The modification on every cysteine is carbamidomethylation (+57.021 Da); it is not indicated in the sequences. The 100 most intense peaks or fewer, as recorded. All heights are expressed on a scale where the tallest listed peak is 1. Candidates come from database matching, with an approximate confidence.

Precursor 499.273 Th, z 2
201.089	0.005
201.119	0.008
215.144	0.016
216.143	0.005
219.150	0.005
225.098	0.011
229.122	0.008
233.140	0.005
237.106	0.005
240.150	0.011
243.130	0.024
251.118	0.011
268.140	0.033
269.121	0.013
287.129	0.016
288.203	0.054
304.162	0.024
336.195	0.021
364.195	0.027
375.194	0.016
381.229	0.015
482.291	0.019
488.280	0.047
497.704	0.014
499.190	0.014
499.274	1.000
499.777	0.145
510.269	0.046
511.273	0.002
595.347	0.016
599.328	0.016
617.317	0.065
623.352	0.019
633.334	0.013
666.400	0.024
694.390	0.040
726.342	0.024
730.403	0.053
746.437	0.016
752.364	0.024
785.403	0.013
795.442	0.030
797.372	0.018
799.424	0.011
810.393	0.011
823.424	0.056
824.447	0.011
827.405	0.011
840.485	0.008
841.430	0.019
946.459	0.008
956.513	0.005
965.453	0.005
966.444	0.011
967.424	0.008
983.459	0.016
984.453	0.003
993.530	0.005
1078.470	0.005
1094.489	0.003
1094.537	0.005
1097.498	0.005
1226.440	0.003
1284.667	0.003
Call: [Gln->pyro-Glu]-QRIELAER
How sure: firm
Matched intensity: 74%
Cleavages seen: 6 of 7
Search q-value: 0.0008
Observed mass: 996.531 Da
Residues whose order the peaks leave open: Q1-R2
Annotated peaks:
* 304.16 = y2
* 375.19 = y3
* 488.28 = y4
* 617.32 = y5
* 730.40 = y6
* 268.14 = b2
* 381.23 = b3
* 510.27 = b4
* 623.35 = b5
* 694.39 = b6
* 823.42 = b7
* 287.13 = y2-NH3
* 251.12 = b2-NH3
* 364.20 = b3-NH3
* 240.15 = a2
* 499.27 = precursor++
* 499.78 = precursor++ M+1
* 511.27 = b4 M+1

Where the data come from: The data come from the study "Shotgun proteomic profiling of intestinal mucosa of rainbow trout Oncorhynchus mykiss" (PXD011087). Species sampled: Oncorhynchus mykiss. Recorded for this sample: material: posterior intestinal mucosa; treatment: Yersinia ruckeri biotype 1 (CSF007-82) bath exposure; time: 3 days post exposure; extract: FASP tryptic digest. For digestion, trypsin was used. Spectra from TripleTOF 5600.